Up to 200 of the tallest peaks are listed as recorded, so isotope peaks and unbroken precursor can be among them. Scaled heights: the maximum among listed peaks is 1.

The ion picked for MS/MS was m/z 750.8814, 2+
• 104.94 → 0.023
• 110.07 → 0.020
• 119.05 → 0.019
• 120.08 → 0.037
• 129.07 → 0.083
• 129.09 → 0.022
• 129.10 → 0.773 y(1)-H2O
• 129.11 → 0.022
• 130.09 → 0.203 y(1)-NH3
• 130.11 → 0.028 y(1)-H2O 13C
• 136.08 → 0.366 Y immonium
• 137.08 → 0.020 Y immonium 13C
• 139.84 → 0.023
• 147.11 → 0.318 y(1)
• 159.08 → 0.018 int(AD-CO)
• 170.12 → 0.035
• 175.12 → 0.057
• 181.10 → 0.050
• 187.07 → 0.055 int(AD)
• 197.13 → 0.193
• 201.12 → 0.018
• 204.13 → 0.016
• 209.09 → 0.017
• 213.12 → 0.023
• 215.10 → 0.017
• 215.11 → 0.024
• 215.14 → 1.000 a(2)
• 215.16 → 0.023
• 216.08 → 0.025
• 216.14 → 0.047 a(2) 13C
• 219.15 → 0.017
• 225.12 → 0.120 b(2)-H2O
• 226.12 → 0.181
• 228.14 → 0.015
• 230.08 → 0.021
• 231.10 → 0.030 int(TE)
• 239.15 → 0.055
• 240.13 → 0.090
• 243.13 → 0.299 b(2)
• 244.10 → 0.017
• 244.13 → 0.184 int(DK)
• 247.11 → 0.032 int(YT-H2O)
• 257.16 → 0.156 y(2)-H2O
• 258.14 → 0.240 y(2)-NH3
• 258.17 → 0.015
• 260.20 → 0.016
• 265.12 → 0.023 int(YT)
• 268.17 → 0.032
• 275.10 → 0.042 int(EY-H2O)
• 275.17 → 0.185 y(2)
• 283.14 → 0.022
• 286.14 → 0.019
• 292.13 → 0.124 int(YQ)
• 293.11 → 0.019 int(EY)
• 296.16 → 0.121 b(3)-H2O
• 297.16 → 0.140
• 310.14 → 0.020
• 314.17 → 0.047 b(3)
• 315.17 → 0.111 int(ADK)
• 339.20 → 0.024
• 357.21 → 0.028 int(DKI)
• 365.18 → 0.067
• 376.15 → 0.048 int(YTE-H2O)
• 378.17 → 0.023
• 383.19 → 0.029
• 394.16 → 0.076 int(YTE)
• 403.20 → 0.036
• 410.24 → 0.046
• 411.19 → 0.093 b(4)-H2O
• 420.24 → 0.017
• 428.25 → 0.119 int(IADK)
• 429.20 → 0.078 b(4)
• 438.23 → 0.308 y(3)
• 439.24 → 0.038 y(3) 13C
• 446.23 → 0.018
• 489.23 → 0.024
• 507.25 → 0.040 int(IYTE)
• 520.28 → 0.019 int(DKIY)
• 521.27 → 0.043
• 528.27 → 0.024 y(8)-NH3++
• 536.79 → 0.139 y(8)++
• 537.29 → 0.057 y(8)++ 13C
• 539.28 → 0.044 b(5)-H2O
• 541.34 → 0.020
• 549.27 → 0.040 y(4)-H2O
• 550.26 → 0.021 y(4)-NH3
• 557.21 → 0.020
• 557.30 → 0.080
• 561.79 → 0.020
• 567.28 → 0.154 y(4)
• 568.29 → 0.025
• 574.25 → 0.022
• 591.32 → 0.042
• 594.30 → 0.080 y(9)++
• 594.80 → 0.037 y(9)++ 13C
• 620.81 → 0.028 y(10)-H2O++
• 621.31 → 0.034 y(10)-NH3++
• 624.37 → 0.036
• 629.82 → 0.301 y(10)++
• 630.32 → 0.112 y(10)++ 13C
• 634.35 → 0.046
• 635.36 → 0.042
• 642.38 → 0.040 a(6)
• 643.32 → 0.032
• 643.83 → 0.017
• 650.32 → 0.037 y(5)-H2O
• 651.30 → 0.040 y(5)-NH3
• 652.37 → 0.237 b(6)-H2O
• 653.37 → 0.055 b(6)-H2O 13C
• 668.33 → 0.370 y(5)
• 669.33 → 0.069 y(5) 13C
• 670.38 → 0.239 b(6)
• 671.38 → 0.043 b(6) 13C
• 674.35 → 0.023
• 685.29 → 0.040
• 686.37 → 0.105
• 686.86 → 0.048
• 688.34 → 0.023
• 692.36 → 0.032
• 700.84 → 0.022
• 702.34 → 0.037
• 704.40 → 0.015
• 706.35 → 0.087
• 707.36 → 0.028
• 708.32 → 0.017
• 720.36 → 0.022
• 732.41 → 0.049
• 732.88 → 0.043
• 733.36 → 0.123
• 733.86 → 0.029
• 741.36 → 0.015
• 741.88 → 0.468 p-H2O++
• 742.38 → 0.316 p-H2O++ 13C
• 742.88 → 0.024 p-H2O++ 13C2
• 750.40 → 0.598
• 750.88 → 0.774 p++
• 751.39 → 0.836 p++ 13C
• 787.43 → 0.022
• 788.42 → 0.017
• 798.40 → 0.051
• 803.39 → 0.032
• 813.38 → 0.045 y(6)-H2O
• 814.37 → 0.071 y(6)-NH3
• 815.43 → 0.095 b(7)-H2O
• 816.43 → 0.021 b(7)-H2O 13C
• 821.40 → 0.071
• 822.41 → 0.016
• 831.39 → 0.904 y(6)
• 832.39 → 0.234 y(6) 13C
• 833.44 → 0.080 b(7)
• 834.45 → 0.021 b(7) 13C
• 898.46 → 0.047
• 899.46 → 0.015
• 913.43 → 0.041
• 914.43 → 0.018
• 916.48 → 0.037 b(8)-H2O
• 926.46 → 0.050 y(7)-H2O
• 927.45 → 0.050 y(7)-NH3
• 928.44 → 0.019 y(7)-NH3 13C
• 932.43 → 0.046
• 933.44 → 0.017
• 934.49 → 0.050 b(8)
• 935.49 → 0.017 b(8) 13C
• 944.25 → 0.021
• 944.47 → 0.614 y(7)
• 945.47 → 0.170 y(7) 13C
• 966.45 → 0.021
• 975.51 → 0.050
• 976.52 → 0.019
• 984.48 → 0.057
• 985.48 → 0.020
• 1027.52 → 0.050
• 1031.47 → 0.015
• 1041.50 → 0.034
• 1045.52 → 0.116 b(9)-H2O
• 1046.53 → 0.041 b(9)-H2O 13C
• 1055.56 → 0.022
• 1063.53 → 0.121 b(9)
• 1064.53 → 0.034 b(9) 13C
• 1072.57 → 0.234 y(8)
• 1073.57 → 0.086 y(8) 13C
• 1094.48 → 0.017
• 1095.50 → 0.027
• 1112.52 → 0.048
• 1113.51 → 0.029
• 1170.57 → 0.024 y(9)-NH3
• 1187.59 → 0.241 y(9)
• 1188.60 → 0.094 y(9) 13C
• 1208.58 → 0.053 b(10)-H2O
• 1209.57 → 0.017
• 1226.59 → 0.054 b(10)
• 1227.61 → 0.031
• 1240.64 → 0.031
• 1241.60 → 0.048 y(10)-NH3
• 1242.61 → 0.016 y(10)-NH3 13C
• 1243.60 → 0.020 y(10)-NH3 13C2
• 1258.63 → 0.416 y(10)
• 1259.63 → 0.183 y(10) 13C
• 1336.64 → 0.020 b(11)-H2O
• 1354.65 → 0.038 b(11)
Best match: EIADKIYTEYQK
Confidence: 0.99
Runners-up: n/a
Chemical formula: C68H105N15O23
Calculated monoisotopic mass: 1499.7508 Da
Precursor error: -1.7 ppm
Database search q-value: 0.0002
Species: Segatella baroniae
Observed mass: 1499.748 Da
Order not fixed by the main ion series: E1-I2

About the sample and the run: The biological material was derived from Segatella baroniae B14. Prevotella bryantii B14 was grown anaerobically with or without monensin (ethanol vehicle control) and sampled over 72 h for label-free proteomics. The design compares monensin-treated and control cultures across time points, with triplicate cultures. Sample details: strain: B14; material: cells; medium: M2-B. The digest was prepared with trypsin. Data were collected with HCD fragmentation on Q Exactive HF.